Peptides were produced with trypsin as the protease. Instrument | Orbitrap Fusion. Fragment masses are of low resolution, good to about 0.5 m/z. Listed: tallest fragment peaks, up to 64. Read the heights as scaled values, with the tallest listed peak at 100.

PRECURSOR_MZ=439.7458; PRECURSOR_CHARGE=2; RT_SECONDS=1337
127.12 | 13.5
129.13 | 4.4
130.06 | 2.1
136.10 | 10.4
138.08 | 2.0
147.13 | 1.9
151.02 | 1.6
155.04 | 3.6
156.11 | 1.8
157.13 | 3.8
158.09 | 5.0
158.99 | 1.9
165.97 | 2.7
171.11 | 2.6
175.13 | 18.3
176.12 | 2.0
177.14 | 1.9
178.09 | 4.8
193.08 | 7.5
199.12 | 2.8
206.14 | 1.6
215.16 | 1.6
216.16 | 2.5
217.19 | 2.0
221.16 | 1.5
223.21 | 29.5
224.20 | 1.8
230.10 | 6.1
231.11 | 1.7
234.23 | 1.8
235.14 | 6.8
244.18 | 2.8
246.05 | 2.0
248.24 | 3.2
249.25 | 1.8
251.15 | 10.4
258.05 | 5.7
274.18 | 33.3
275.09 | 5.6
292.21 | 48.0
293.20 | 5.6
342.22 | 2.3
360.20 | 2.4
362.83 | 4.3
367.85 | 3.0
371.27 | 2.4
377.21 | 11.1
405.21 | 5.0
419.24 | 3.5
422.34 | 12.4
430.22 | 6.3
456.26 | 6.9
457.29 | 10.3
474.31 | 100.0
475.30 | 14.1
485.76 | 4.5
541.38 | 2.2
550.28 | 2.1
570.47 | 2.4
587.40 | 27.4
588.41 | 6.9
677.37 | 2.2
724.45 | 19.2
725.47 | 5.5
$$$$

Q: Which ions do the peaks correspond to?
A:
175.13: y1 +R
377.21: y3 +TT
474.31: y4 +P
587.40: y5 +I
724.45: y6 +H
155.04: b2 +GP
292.21: b3 +H
405.21: b4 +I
157.13: y1-H2O
158.09: y1-NH3
360.20: y3-NH3
456.26: y4-H2O
457.29: y4-NH3
274.18: b3-H2O
127.12: a2
475.30: y4 iso1
588.41: y5 iso1
725.47: y6 iso1

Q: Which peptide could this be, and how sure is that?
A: GPHIPTTR
Confidence: 0.99

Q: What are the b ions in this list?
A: b2, b3 and b4.

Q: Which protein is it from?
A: Threonine--tRNA ligase (thrS, A0QWG2), residues 202 to 209.